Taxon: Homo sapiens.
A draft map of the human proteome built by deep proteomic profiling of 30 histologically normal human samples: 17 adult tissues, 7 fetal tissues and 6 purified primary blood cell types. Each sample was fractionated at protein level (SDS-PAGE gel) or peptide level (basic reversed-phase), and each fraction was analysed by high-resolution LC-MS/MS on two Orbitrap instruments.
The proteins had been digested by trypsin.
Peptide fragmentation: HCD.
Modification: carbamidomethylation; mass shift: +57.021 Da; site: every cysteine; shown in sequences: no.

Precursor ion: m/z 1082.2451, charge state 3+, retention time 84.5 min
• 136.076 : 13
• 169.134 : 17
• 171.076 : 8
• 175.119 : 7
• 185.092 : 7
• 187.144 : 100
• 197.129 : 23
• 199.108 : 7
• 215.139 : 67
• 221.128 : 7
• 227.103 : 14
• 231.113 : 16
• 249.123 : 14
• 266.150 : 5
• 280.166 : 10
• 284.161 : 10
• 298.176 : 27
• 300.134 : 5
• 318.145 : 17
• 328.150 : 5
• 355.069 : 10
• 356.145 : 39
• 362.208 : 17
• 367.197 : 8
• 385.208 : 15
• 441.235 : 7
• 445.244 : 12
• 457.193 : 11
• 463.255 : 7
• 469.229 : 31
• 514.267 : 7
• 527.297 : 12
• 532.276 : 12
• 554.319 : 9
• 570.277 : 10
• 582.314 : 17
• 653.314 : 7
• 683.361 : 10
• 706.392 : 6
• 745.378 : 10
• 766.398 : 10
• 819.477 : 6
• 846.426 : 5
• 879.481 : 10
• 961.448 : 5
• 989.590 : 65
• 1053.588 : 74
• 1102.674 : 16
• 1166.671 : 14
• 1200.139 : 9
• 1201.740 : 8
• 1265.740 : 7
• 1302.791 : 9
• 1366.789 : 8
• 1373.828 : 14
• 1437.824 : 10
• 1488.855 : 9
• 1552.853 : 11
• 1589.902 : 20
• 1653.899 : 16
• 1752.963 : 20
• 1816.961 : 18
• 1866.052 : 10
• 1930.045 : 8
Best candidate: TIFTSPVTPEELLYTDATVIPHLM(+15.99)ALLSR, firm
PTMs: oxidation on M24; Calculated mass: 3243.7101 Da; Share of listed intensity explained: 86%; Bond coverage: 15 of 28; Source protein: Armadillo repeat-containing protein 8 (ARMC8, Q8IUR7); Neutral mass: 3243.713 Da
Explained peaks: y1 = 175.119, y6 = 706.392, y7 = 819.477, y9 = 1053.588, y9(2+) = 527.297, y10 = 1166.671, y11 = 1265.740, y12 = 1366.789, y13 = 1437.824, y14 = 1552.853, y15 = 1653.899, y16 = 1816.961, y17 = 1930.045, b2 = 215.139, b3 = 362.208, b4 = 463.255, y9-64 = 989.590, y10-64 = 1102.674, y11-64 = 1201.740, y12-64 = 1302.791, y13-64 = 1373.828, y14-64 = 1488.855, y15-64 = 1589.902, y16-64 = 1752.963, y17-64 = 1866.052, b2-18 = 197.129, b4-18 = 445.244, b5-18 = 532.276, a2 = 187.144, int(SP) = 185.092, int(TP) = 199.108, int(FT-28) = 221.128, int(PE) = 227.103, int(FT-18) = 231.113, int(FT) = 249.123, int(SPV-18) = 266.150, int(PVT-18) = 280.166, int(SPV) = 284.161, int(PVT) = 298.176, int(TPE) = 328.150, int(PEE) = 356.145, int(TSPV) = 385.208, int(TPEE) = 457.193, int(PEEL) = 469.229, int(PEELL) = 582.314, int(PVTPEE) = 653.314, int(PEELLY) = 745.378, immonium Y = 136.076